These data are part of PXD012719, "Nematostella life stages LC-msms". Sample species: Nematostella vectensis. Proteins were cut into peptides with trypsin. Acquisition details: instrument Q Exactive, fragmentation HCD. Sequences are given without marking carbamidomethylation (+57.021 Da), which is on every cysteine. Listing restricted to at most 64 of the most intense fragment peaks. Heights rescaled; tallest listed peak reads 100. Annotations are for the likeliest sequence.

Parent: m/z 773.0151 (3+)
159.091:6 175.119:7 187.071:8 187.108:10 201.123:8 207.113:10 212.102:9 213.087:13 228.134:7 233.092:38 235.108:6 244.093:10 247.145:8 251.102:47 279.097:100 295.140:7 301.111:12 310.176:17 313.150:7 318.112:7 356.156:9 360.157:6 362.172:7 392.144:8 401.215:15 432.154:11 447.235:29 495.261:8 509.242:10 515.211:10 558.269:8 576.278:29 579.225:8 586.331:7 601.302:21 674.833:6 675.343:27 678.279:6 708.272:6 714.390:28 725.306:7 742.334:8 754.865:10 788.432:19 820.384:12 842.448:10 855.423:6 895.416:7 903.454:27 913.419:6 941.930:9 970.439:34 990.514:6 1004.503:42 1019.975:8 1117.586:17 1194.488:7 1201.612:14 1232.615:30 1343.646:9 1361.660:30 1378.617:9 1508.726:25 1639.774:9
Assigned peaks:
187.071 int. GE
244.093 int. GGE
251.102 a2
279.097 b2
310.176 y2
318.112 int. GEM
360.157 b3-H2O
392.144 int. FED
447.235 y3
558.269 y4-H2O
576.278 y4
675.343 y5
678.279 b7
754.865 y12 2+
788.432 y6
820.384 y13 2+
903.454 y7
913.419 y15 2+
941.930 y16 2+
970.439 y17 2+
1004.503 y8
1019.975 y18 2+
1117.586 y9
1232.615 y10
1343.646 y11-H2O
1361.660 y11
1508.726 y12
1639.774 y13
Interpretation: YDVGGGEMFEDLTDLVEHYK
Chance of being right: 99%
Modified residues: none
Elemental formula: C103H149N23O36S
Error: -0.9 ppm
Matched intensity: 62%
Backbone bonds with an ion: 16 of 19
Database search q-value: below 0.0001
Source protein: SH2 domain-containing protein (NEMVEDRAFT_v1g8255, A7T4V9)
Residues: 2-21
Observed mass: 2316.023 Da
Residues the ladder does not order: Y1-D2, G6-E7, Y19-K20